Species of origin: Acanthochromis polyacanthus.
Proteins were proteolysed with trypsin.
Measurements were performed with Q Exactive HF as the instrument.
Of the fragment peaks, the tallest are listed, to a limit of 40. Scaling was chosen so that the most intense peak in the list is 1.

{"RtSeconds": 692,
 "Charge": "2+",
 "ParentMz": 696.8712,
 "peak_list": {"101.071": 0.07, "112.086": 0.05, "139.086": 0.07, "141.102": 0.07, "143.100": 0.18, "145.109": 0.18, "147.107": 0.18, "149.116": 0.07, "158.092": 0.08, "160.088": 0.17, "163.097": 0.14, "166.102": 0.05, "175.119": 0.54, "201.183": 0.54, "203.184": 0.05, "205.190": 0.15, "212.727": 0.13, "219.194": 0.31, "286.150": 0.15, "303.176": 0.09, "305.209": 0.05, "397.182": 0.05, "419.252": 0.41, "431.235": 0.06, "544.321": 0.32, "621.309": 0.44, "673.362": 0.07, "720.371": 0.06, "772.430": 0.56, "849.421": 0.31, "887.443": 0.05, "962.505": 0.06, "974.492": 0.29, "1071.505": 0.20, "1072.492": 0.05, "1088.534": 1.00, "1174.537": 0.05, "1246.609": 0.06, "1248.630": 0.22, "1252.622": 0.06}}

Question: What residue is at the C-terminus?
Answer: Arginine, i.e. R.

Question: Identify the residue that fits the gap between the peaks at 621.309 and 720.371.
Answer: gap=99.062; residue=valine (V); residue mass=99.068

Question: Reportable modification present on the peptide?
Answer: Yes. Present: an iTRAQ 8-plex tag on the N-terminus.

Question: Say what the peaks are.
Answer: 175.119 (y(1)); 303.176 (y(2)); 431.235 (y(3)); 544.321 (y(4)); 673.362 (y(5)); 772.430 (y(6)); 887.443 (y(7)); 974.492 (y(8)); 419.252 (b(1)); 621.309 (b(3)); 720.371 (b(4)); 849.421 (b(5)); 962.505 (b(6)); 158.092 (y(1)-NH3); 286.150 (y(2)-NH3); 101.071 (Imm-Q); 112.086 (Imm-R-NH3); 305.209 (tag ion)

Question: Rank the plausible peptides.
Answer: [iTRAQ8plex]-NSDVELQQR (99%)

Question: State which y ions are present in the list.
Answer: y1, y2, y3, y4, y5, y6, y7 and y8.